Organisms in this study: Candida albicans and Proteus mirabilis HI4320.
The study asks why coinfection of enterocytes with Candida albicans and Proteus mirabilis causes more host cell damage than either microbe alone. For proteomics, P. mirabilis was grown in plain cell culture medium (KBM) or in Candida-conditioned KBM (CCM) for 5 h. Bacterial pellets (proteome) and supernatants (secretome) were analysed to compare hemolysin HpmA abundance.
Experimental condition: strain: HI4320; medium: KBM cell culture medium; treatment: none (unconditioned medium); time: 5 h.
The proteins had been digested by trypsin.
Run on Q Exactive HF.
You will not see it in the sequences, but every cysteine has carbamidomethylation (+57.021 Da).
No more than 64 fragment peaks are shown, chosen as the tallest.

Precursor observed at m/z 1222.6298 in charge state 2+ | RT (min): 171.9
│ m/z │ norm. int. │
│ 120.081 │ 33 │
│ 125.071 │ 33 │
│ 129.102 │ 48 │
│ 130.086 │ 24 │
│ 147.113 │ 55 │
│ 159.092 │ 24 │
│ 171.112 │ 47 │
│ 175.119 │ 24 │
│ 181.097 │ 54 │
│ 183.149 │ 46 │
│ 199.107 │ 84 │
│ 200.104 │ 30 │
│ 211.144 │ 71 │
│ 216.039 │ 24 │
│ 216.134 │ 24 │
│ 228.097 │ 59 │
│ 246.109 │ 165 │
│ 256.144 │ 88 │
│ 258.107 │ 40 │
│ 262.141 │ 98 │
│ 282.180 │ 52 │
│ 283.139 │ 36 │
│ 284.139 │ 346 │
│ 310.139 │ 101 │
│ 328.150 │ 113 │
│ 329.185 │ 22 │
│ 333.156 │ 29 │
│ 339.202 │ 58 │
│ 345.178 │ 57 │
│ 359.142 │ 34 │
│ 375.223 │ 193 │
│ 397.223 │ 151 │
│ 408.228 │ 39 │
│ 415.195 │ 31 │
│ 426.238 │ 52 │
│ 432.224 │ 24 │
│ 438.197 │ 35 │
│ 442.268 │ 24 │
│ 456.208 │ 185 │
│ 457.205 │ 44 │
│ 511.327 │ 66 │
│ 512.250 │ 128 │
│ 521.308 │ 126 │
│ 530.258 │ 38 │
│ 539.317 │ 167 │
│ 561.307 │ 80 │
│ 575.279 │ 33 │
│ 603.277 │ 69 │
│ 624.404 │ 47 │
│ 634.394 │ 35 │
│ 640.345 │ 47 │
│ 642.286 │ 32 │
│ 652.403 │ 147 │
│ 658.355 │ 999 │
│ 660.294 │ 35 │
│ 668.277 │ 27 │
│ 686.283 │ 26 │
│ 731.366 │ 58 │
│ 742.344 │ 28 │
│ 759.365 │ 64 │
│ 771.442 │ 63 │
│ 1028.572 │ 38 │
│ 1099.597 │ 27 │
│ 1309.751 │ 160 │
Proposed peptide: SGTMPTEQFGVPLAGSLIPWIDK - good
Modifications: none; Chemical formula: C112H174N26O33S; Precursor error: -0.3 ppm; Share of listed intensity explained: 77%; Species: Proteus mirabilis
Peaks accounted for:
ion	m/z
imm F	120.081
y1-H2O+	129.102
y1-NH3+	130.086
y1+	147.113
imm W	159.092
internal PT-CO	171.112
internal PT-H2O	181.097
internal PL-CO	183.149
internal PT	199.107
internal PL	211.144
b3-H2O+	228.097
b3+	246.109
internal PW-CO	256.144
internal EQ	258.107
y2+	262.141
internal PLA	282.180
internal PW	284.139
internal PTE-H2O	310.139
internal PTE	328.150
internal LAGS	329.185
internal QFG	333.156
internal PLAG	339.202
b4-H2O+	359.142
y3+	375.223
internal IPW	397.223
internal WID	415.195
internal QFGV	432.224
internal PTEQ	456.208
internal PWID	512.250
internal PLAGSL	539.317
y4+	561.307
internal PTEQF	603.277
y5-H2O+	640.345
y5+	658.355
b7-H2O+	686.283
y6+	771.442
y9+	1028.572
y12+	1309.751